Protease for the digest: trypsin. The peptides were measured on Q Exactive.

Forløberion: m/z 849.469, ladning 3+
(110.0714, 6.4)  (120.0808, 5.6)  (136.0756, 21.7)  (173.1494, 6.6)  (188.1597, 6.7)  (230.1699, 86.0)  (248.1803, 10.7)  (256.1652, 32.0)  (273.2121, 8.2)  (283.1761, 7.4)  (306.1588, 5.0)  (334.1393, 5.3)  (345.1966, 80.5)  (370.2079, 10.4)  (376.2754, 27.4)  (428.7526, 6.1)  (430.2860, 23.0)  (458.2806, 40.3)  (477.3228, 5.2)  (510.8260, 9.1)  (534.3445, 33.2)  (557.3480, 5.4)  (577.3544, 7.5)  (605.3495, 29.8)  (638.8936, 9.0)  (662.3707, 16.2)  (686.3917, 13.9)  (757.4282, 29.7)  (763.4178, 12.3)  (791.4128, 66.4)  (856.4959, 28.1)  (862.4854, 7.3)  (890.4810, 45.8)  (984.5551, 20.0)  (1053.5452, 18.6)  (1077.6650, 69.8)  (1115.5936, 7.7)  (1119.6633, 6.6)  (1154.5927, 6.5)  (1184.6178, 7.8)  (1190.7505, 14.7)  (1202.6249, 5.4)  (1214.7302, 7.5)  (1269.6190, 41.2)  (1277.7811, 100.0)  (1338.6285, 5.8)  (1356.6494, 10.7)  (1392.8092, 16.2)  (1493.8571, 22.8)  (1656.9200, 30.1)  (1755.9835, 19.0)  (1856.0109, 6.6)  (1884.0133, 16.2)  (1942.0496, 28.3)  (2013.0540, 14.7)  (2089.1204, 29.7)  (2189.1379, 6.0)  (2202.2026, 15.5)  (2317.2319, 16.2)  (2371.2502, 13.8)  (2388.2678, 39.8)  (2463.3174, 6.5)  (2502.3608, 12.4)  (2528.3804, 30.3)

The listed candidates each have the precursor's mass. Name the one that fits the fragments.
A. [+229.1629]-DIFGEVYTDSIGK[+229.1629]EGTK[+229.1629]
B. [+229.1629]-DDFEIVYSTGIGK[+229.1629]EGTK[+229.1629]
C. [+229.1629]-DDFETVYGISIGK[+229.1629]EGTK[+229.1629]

Best fit: A
Matched b and y ions stand at 26 for A, 11 for B and 13 for C.

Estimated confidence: 99%
Interpreted peaks: 120.0808 (F immonium), 136.0756 (Y immonium), 230.1699 (cleaved tag), 334.1393 (internal FGE), 345.1966 (b1+), 376.2754 (y1+), 430.2860 (a2+), 458.2806 (b2+), 477.3228 (y2+), 510.8260 (y5++), 534.3445 (y3+), 577.3544 (a3+), 605.3495 (b3+), 662.3707 (b4+), 763.4178 (a5+), 791.4128 (b5+), 862.4854 (a6+), 890.4810 (b6+), 1053.5452 (b7+), 1077.6650 (y6+), 1154.5927 (b8+), 1190.7505 (y7+), 1269.6190 (b9+), 1277.7811 (y8+), 1338.6285 (b10-H2O+), 1356.6494 (b10+), 1392.8092 (y9+), 1493.8571 (y10+), 1656.9200 (y11+), 1755.9835 (y12+), 1856.0109 (a13+), 1884.0133 (b13+), 1942.0496 (y14+), 2013.0540 (b14+), 2089.1204 (y15+), 2202.2026 (y16+)